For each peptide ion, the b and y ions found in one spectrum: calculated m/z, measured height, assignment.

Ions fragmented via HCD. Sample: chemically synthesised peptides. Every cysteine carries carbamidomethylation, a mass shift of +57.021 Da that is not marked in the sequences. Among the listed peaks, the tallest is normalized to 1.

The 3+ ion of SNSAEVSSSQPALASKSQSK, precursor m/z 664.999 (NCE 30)
```text
peak_mz=147.113 ab=0.03 id=y1+
peak_mz=202.082 ab=0.44 id=b2+
peak_mz=289.114 ab=0.19 id=b3+
peak_mz=360.151 ab=0.09 id=b4+
peak_mz=489.194 ab=0.12 id=b5+
peak_mz=508.790 ab=0.27 id=y10++
peak_mz=588.262 ab=0.08 id=b6+
peak_mz=616.336 ab=0.13 id=y12++
peak_mz=659.852 ab=0.27 id=y13++
peak_mz=664.362 ab=0.10 id=y6+
peak_mz=703.368 ab=1.00 id=y14++
peak_mz=735.400 ab=0.15 id=y7+
peak_mz=752.902 ab=0.67 id=y15++
peak_mz=817.423 ab=0.57 id=y16++
peak_mz=848.484 ab=0.09 id=y8+
peak_mz=852.942 ab=0.27 id=y17++
peak_mz=896.458 ab=0.38 id=y18++
peak_mz=1016.573 ab=0.71 id=y10+
peak_mz=1405.728 ab=0.06 id=y14+
```

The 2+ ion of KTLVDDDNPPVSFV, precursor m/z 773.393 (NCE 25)
```text
peak_mz=118.086 ab=0.04 id=y1+
peak_mz=230.150 ab=0.03 id=b2+
peak_mz=265.155 ab=0.71 id=y2+
peak_mz=343.234 ab=0.04 id=b3+
peak_mz=352.187 ab=0.41 id=y3+
peak_mz=442.302 ab=0.18 id=b4+
peak_mz=451.217 ab=0.04 id=b8++
peak_mz=499.743 ab=0.21 id=b9++
peak_mz=557.329 ab=0.09 id=b5+
peak_mz=597.804 ab=0.32 id=b11++
peak_mz=641.320 ab=0.41 id=b12++
peak_mz=645.361 ab=0.91 id=y6+
peak_mz=672.356 ab=0.05 id=b6+
peak_mz=714.854 ab=0.18 id=b13++
peak_mz=759.404 ab=0.06 id=y7+
peak_mz=787.383 ab=0.07 id=b7+
peak_mz=901.426 ab=1.00 id=b8+
peak_mz=998.479 ab=0.22 id=b9+
peak_mz=1095.532 ab=0.02 id=b10+
peak_mz=1104.484 ab=0.03 id=y10+
peak_mz=1194.600 ab=0.65 id=b11+
peak_mz=1281.632 ab=0.30 id=b12+
```

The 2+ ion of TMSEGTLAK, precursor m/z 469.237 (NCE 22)
```text
peak_mz=147.113 ab=0.04 id=y1+
peak_mz=218.150 ab=0.01 id=y2+
peak_mz=233.095 ab=0.25 id=b2+
peak_mz=320.127 ab=0.01 id=b3+
peak_mz=353.193 ab=0.01 id=y7++
peak_mz=418.713 ab=0.03 id=y8++
peak_mz=489.303 ab=0.06 id=y5+
peak_mz=618.346 ab=0.06 id=y6+
peak_mz=705.378 ab=1.00 id=y7+
peak_mz=836.418 ab=0.04 id=y8+
```

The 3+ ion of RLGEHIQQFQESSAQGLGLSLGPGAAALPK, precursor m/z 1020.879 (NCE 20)
```text
peak_mz=244.166 ab=0.91 id=y2+
peak_mz=357.250 ab=0.11 id=y3+
peak_mz=683.847 ab=0.17 id=b11++
peak_mz=706.399 ab=0.15 id=b6+
peak_mz=724.435 ab=0.30 id=y8+
peak_mz=725.425 ab=0.27 id=y16++
peak_mz=727.363 ab=0.09 id=b12++
peak_mz=781.457 ab=1.00 id=y9+
peak_mz=806.397 ab=0.15 id=b14++
peak_mz=834.458 ab=0.11 id=b7+
peak_mz=870.427 ab=0.73 id=b15++
peak_mz=894.541 ab=0.29 id=y10+
peak_mz=898.937 ab=0.41 id=b16++
peak_mz=955.479 ab=0.68 id=b17++
peak_mz=962.517 ab=0.09 id=b8+
peak_mz=981.573 ab=0.68 id=y11+
peak_mz=983.990 ab=0.43 id=b18++
peak_mz=1040.532 ab=0.45 id=b19++
peak_mz=1084.048 ab=0.33 id=b20++
peak_mz=1094.657 ab=0.13 id=y12+
peak_mz=1109.585 ab=0.18 id=b9+
peak_mz=1140.590 ab=0.18 id=b21++
peak_mz=1151.678 ab=0.66 id=y13+
peak_mz=1169.101 ab=0.43 id=b22++
peak_mz=1237.644 ab=0.17 id=b10+
peak_mz=1321.784 ab=0.36 id=y15+
peak_mz=1352.694 ab=0.10 id=b27++
peak_mz=1409.236 ab=0.27 id=b28++
```

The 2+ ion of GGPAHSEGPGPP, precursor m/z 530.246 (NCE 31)
```text
peak_mz=115.050 ab=0.01 id=b2+
peak_mz=116.071 ab=0.08 id=y1+
peak_mz=212.103 ab=0.03 id=b3+
peak_mz=213.123 ab=1.00 id=y2+
peak_mz=270.145 ab=0.09 id=y3+
peak_mz=283.140 ab=0.01 id=b4+
peak_mz=367.198 ab=0.06 id=y4+
peak_mz=395.678 ab=0.05 id=b9++
peak_mz=420.199 ab=0.10 id=b5+
peak_mz=424.188 ab=0.11 id=b10++
peak_mz=472.715 ab=0.14 id=b11++
peak_mz=473.225 ab=0.04 id=y10++
peak_mz=507.231 ab=0.06 id=b6+
peak_mz=636.274 ab=0.09 id=b7+
peak_mz=640.294 ab=0.01 id=y7+
peak_mz=693.295 ab=0.22 id=b8+
peak_mz=777.353 ab=0.01 id=y8+
peak_mz=790.348 ab=0.08 id=b9+
peak_mz=847.369 ab=0.94 id=b10+
```

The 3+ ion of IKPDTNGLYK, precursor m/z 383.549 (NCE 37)
```text
peak_mz=147.113 ab=1.00 id=y1+
peak_mz=242.186 ab=0.10 id=b2+
peak_mz=310.176 ab=0.69 id=y2+
peak_mz=423.260 ab=0.05 id=y3+
peak_mz=454.266 ab=0.03 id=b4+
peak_mz=480.282 ab=0.20 id=y4+
peak_mz=594.325 ab=0.04 id=y5+
peak_mz=695.372 ab=0.05 id=y6+
peak_mz=726.378 ab=0.05 id=b7+
peak_mz=810.399 ab=0.06 id=y7+
peak_mz=907.452 ab=0.04 id=y8+
```

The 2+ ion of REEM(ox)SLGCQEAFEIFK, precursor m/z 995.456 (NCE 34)
```text
peak_mz=147.113 ab=0.50 id=y1+
peak_mz=294.181 ab=1.00 id=y2+
peak_mz=407.265 ab=0.33 id=y3+
peak_mz=415.194 ab=0.15 id=b3+
peak_mz=490.202 ab=0.10 id=b8++
peak_mz=536.308 ab=0.14 id=y4+
peak_mz=554.232 ab=0.11 id=b9++
peak_mz=562.229 ab=0.11 id=b4+
peak_mz=618.753 ab=0.39 id=b10++
peak_mz=654.271 ab=0.19 id=b11++
peak_mz=683.376 ab=0.10 id=y5+
peak_mz=754.413 ab=0.10 id=y6+
peak_mz=762.345 ab=0.30 id=b6+
peak_mz=819.367 ab=0.20 id=b7+
peak_mz=883.456 ab=0.10 id=y7+
peak_mz=979.397 ab=0.20 id=b8+
peak_mz=1107.456 ab=0.09 id=b9+
peak_mz=1236.498 ab=0.14 id=b10+
peak_mz=1307.536 ab=0.34 id=b11+
peak_mz=1583.646 ab=0.37 id=b13+
```

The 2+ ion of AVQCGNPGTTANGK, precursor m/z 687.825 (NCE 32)
```text
peak_mz=147.113 ab=0.03 id=y1+
peak_mz=171.113 ab=0.16 id=b2+
peak_mz=204.134 ab=0.09 id=y2+
peak_mz=299.171 ab=0.17 id=b3+
peak_mz=318.177 ab=0.12 id=y3+
peak_mz=373.196 ab=0.07 id=y8++
peak_mz=389.214 ab=0.09 id=y4+
peak_mz=459.202 ab=0.02 id=b4+
peak_mz=490.262 ab=0.11 id=y5+
peak_mz=538.743 ab=0.02 id=y11++
peak_mz=591.310 ab=0.06 id=y6+
peak_mz=602.772 ab=0.06 id=y12++
peak_mz=630.266 ab=0.04 id=b6+
peak_mz=648.331 ab=0.07 id=y7+
peak_mz=745.384 ab=1.00 id=y8+
peak_mz=859.427 ab=0.08 id=y9+
peak_mz=916.448 ab=0.30 id=y10+
peak_mz=1076.479 ab=0.37 id=y11+
peak_mz=1204.537 ab=0.06 id=y12+
```

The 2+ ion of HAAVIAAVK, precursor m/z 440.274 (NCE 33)
```text
peak_mz=147.113 ab=1.00 id=y1+
peak_mz=209.103 ab=0.89 id=b2+
peak_mz=246.181 ab=0.43 id=y2+
peak_mz=280.140 ab=0.41 id=b3+
peak_mz=282.169 ab=0.11 id=b6++
peak_mz=317.218 ab=0.26 id=y3+
peak_mz=317.687 ab=0.05 id=b7++
peak_mz=379.209 ab=0.60 id=b4+
peak_mz=388.255 ab=0.19 id=y4+
peak_mz=492.293 ab=0.55 id=b5+
peak_mz=501.340 ab=0.11 id=y5+
peak_mz=563.330 ab=0.94 id=b6+
peak_mz=600.408 ab=0.05 id=y6+
peak_mz=634.367 ab=0.87 id=b7+
peak_mz=671.445 ab=0.25 id=y7+
peak_mz=733.436 ab=0.09 id=b8+
peak_mz=742.482 ab=0.23 id=y8+
```

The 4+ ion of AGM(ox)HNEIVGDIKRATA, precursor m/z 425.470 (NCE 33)
```text
peak_mz=129.066 ab=0.16 id=b2+
peak_mz=191.103 ab=0.06 id=y2+
peak_mz=273.672 ab=0.07 id=y5++
peak_mz=328.626 ab=0.08 id=b6++
peak_mz=330.214 ab=1.00 id=y6++
peak_mz=385.169 ab=0.05 id=b7++
peak_mz=387.727 ab=0.12 id=y7++
peak_mz=416.238 ab=0.55 id=y8++
peak_mz=418.241 ab=0.22 id=y4+
peak_mz=465.772 ab=0.66 id=y9++
peak_mz=475.260 ab=0.21 id=y13+++
peak_mz=524.272 ab=0.04 id=y14+++
peak_mz=527.203 ab=0.05 id=b5+
peak_mz=543.279 ab=0.16 id=y15+++
peak_mz=546.336 ab=0.79 id=y5+
peak_mz=586.835 ab=0.08 id=y11++
peak_mz=643.857 ab=0.12 id=y12++
peak_mz=656.246 ab=0.13 id=b6+
peak_mz=659.420 ab=0.27 id=y6+
peak_mz=712.386 ab=0.13 id=y13++
peak_mz=769.330 ab=0.08 id=b7+
peak_mz=774.447 ab=0.10 id=y7+
peak_mz=831.468 ab=0.60 id=y8+
peak_mz=930.537 ab=0.18 id=y9+
```

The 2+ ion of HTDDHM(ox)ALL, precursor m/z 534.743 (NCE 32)
```text
peak_mz=132.102 ab=0.05 id=y1+
peak_mz=239.114 ab=0.05 id=b2+
peak_mz=245.186 ab=0.05 id=y2+
peak_mz=303.617 ab=0.28 id=b5++
peak_mz=354.141 ab=0.03 id=b3+
peak_mz=377.135 ab=0.90 id=b6++
peak_mz=412.653 ab=1.00 id=b7++
peak_mz=469.195 ab=0.11 id=b8++
peak_mz=606.227 ab=0.15 id=b5+
peak_mz=753.262 ab=0.03 id=b6+
peak_mz=824.299 ab=0.05 id=b7+
peak_mz=931.419 ab=0.03 id=y8+
```

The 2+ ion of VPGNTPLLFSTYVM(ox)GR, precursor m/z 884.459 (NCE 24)
```text
peak_mz=197.128 ab=0.08 id=b2+
peak_mz=232.140 ab=0.04 id=y2+
peak_mz=254.150 ab=0.03 id=b3+
peak_mz=368.193 ab=0.11 id=b4+
peak_mz=379.176 ab=0.04 id=y3+
peak_mz=469.241 ab=0.45 id=b5+
peak_mz=478.244 ab=0.03 id=y4+
peak_mz=641.308 ab=0.04 id=y5+
peak_mz=650.342 ab=0.12 id=y11++
peak_mz=679.377 ab=0.07 id=b7+
peak_mz=700.866 ab=0.07 id=y12++
peak_mz=742.355 ab=0.04 id=y6+
peak_mz=786.398 ab=0.03 id=y14++
peak_mz=792.461 ab=0.15 id=b8+
peak_mz=829.387 ab=0.22 id=y7+
peak_mz=834.924 ab=1.00 id=y15++
peak_mz=939.530 ab=0.08 id=b9+
peak_mz=976.456 ab=0.33 id=y8+
peak_mz=1089.540 ab=0.11 id=y9+
peak_mz=1202.624 ab=0.04 id=y10+
peak_mz=1299.677 ab=0.78 id=y11+
peak_mz=1400.724 ab=0.08 id=y12+
peak_mz=1514.767 ab=0.03 id=y13+
peak_mz=1571.789 ab=0.12 id=y14+
```